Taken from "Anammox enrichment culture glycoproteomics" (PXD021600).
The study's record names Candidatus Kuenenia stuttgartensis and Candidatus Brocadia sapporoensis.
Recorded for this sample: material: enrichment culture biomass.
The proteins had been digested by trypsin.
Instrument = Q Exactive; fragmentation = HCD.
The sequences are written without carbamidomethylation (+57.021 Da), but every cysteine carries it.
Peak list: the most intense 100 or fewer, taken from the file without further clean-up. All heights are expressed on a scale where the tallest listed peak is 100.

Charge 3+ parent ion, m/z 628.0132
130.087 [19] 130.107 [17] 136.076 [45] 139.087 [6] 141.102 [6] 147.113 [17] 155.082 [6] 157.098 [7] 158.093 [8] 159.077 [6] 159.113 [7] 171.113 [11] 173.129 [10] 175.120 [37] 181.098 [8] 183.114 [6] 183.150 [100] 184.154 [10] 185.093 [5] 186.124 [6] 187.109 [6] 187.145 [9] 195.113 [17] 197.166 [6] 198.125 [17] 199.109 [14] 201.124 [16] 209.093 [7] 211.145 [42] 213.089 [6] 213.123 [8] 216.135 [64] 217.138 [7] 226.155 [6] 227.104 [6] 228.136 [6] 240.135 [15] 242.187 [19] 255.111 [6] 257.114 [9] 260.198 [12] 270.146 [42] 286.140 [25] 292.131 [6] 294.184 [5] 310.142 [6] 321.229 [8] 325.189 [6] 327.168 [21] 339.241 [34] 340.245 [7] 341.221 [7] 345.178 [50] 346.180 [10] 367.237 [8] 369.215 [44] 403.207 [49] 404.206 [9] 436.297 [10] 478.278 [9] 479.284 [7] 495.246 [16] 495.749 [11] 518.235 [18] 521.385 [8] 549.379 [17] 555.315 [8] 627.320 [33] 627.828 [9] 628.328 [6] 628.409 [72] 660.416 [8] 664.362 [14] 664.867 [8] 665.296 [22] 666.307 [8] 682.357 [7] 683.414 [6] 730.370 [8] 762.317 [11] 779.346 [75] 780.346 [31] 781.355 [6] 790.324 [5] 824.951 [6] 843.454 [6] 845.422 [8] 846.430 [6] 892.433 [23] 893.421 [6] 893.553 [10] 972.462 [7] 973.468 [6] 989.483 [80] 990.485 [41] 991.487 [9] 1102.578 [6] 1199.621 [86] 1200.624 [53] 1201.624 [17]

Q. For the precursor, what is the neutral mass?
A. The m/z less the proton mass (1.00728), all multiplied by 3, is 1881.018 Da.

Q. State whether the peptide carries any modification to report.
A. No, nothing to report.

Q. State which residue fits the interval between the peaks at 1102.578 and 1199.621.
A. For a gap of 97.043, the match is proline (P), with residue mass 97.053.

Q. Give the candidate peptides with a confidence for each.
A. SKEPIKPIPINFDNNR (99%)

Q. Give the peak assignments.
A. y1-NH3 at 158.093, y1 at 175.120, int(PI-CO) at 183.150, int(PI-CO) M+1 at 184.154, b2-H2O at 198.125, b2-NH3 at 199.109, int(EP-H2O) at 209.093, int(PI) at 211.145, b2 at 216.135, b2 M+1 at 217.138, int(KP) at 226.155, int(EP) at 227.104, int(IN) at 228.136, int(IK) at 242.187, int(PIN) at 325.189, b3-H2O at 327.168, int(PIK) at 339.241, int(PIK) M+1 at 340.245, b3 at 345.178, b3 M+1 at 346.180, y3 at 403.207, y3 M+1 at 404.206, int(PIKP) at 436.297, y8^2 at 495.246, y8^2 M+1 at 495.749, y4 at 518.235, int(PIKPI) at 549.379, b5 at 555.315, y11^2 at 664.362, y11^2 M+1 at 664.867, y5 at 665.296, b6 at 683.414, y6-NH3 at 762.317, y6 at 779.346, y6 M+1 at 780.346, y6 M+2 at 781.355, y14-H2O^2 at 824.951, y7 at 892.433, b8 at 893.553, y8-NH3 at 972.462, y8-NH3 M+1 at 973.468, y8 at 989.483, y8 M+1 at 990.485, y8 M+2 at 991.487, y9 at 1102.578, y10 at 1199.621, y10 M+1 at 1200.624, y10 M+2 at 1201.624

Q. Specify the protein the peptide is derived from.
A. Cytochrome c551 peroxidase (yhjA, Q1PZY5, Kuenenia stuttgartiensis), residues 45 to 60.

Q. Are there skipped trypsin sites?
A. 1: after K2.

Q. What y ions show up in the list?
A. y1, y3, y4, y5, y6, y7, y8, y9, y10 and y11.